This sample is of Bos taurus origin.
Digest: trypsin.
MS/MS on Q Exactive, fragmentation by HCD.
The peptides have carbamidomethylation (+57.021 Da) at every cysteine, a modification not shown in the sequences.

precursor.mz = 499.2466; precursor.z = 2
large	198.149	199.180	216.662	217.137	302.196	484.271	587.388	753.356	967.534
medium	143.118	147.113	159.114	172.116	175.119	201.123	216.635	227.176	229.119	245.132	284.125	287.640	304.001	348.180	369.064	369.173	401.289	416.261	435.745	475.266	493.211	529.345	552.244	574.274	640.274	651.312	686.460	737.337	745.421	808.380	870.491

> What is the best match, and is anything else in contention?
MLLFGCEK, probability 99%

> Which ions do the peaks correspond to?
y(1) at 147.113, a(2) at 217.137, b(2) at 245.132, y(4) at 493.211, y(5) at 640.274, y(6) at 753.356